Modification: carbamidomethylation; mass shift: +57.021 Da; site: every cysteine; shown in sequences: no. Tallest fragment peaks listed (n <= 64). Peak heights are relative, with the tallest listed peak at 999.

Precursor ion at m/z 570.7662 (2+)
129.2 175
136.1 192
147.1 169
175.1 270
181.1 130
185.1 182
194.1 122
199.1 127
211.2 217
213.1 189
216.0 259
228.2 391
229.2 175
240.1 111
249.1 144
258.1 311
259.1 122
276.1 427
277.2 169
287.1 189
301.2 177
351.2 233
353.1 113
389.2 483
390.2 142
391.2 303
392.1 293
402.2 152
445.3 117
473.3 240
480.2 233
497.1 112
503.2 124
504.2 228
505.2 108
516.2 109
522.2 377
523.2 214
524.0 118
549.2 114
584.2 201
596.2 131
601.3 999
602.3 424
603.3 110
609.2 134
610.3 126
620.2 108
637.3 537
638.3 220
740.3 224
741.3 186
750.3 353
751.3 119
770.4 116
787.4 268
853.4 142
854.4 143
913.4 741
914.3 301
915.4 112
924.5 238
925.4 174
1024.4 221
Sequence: VQYLDMDEK
Confidence in the match: 99%
Runners-up: none
PTMs: none
Molecular formula: C49H77N11O18S
Monoisotopic mass: 1139.5169 Da
Precursor mass error: +0.9 ppm
Explained intensity: 45%
Protein match: DegT/DnrJ/EryC1/StrS aminotransferase (Tery_4955, Q10V55)
Protein's organism: Trichodesmium erythraeum
Measured neutral mass: 1139.518 Da
Order taken from the database: V1-Q2, M6-D7
Interpreted peaks: 147.1: y1 | 276.1: y2 | 522.2: y4 | 637.3: y5 | 750.3: y6 | 913.4: y7 | 228.2: b2 | 504.2: b4 | 258.1: y2-H2O | 1024.4: y8-NH3 | 211.2: b2-NH3 | 601.3: b5-H2O | 391.2: y3 or b3 | 136.1: immonium Y | 602.3: b5-H2O iso1 | 638.3: y5 iso1 | 751.3: y6 iso1 | 914.3: y7 iso1

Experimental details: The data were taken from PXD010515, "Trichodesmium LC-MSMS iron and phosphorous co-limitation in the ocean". The sample under study is from Trichodesmium erythraeum IMS101. The sample: strain: IMS101. The sample was digested using trypsin. Tandem mass spectra were obtained on Orbitrap Fusion. Expect fragment mass errors of up to 0.5 m/z.